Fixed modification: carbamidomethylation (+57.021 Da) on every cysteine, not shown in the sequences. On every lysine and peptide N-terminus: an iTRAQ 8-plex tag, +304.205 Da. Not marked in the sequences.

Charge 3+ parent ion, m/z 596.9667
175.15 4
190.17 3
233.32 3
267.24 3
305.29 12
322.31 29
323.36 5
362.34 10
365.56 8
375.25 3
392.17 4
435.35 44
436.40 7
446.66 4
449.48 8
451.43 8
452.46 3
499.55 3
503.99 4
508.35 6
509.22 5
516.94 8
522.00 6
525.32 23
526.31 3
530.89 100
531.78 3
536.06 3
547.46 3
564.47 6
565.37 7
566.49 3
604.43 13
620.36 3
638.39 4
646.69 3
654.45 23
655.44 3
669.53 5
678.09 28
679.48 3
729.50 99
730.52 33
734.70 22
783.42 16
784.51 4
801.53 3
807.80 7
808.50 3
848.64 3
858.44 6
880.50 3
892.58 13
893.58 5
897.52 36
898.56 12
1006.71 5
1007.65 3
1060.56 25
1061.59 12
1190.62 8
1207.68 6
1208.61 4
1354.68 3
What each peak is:
y(1)	175.15
y(2)	322.31
y(3)	435.35
y(5)	729.50
y(6)	892.58
y(7)	1006.71
y(7)^2+	503.99
b(1)	362.34
b(2)	525.32
b(3)	654.45
b(4)	783.42
b(5)	897.52
b(5)^2+	449.48
b(6)	1060.56
b(6)^2+	530.89
b(7)	1207.68
b(7)^2+	604.43
b(8)	1354.68
b(8)^2+	678.09
b(9)^2+	734.70
y(2)-NH3	305.29
y(4)-H2O	564.47
y(4)-NH3	565.37
b(5)-NH3	880.50
b(7)-NH3	1190.62
y(3) isotope	436.40
b(2) isotope	526.31
y(4)-NH3 isotope	566.49
b(3) isotope	655.44
y(5) isotope	730.52
b(4) isotope	784.51
y(6) isotope	893.58
b(5) isotope	898.56
y(7) isotope	1007.65
b(6) isotope	1061.59
b(7) isotope	1208.61
Best hit: GYEENYFFIFR (near certain)
Mods: only the fixed ones
Formula: C80[13C]7H117N18[15N]O22
Monoisotopic mass: 1787.8826 Da
Precursor mass error: -2.4 ppm
Bond coverage: 10 of 10
Source protein: RNA polymerase II-associated factor 1 homolog (Paf1, Q4V886)
Position in protein: 306-316
Precursor neutral mass: 1787.878 Da
Order taken from the database: none

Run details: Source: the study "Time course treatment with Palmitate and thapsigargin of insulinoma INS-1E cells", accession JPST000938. The biological source of the sample is Rattus rattus. Sample conditions: material: INS-1E insulinoma cells; strain: INS-1E. Cleaved with trypsin. Run on LTQ Orbitrap Velos, fragmented with CID. The fragment scans are low resolution (about ±0.5 m/z).